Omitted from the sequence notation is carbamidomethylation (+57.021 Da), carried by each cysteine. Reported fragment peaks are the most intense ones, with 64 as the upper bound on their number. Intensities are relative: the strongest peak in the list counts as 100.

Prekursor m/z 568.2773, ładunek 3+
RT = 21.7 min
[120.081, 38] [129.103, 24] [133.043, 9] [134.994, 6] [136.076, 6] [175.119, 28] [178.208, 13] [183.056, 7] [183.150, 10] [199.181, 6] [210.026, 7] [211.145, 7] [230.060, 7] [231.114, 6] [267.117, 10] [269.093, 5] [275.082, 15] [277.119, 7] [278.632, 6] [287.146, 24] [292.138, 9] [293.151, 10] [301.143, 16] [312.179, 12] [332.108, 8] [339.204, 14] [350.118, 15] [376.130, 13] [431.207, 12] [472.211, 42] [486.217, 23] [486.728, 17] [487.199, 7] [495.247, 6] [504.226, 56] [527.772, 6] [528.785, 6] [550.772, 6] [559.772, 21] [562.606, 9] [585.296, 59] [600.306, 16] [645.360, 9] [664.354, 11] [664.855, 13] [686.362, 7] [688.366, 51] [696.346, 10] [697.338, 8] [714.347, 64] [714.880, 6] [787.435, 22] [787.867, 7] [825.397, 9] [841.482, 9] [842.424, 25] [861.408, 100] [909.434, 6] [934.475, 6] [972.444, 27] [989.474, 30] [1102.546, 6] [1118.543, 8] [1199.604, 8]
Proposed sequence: CNTPLQFELCHRK (prob. 0.90)
Error: +1.3 ppm | Matched intensity: 20% | Backbone bonds with an ion: 4 of 12 | Protein match: Histone-lysine N-methyltransferase SETD5 (SETD5, Q9C0A6) | Location: 901-913 | Order not fixed by the main ion series: C1-N2, P4-F7, E8-L9, C10-K13
Labelled peaks:
mz,ion
120.081,F immonium
129.103,y1-H2O
133.043,a1
275.082,b2
339.204,int(PLQ)
376.130,b3
550.772,y8-NH3(2+)
562.606,parent-NH3(3+)
600.306,y4
664.354,y10(2+)
664.855,y10(2+) isotope
714.880,y11(2+)
825.397,y6-NH3
842.424,y6

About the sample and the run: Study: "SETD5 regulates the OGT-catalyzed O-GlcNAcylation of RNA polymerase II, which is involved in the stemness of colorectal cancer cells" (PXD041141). The sample was obtained from Homo sapiens. The study asks how SETD5 drives stemness of colorectal cancer cells and whether it mediates OGT-catalyzed O-GlcNAcylation of RNA polymerase II. For mass spectrometry, Flag-tagged SETD5 was expressed in HEK293T cells together with OGT under OGA inhibitor (Thiamet-G) treatment, immunoprecipitated, and gel-digested to map its O-GlcNAcylation sites. Conditions of this sample: material: cells; genotype: overexpression of Flag-tagged SETD5 and OGT; treatment: Thiamet-G (OGA inhibitor); extract: anti-FLAG immunoprecipitation, SETD5 gel band in-gel tryptic digest. The digestion used trypsin. MS2 spectra: HCD, acquired on Orbitrap Fusion Lumos.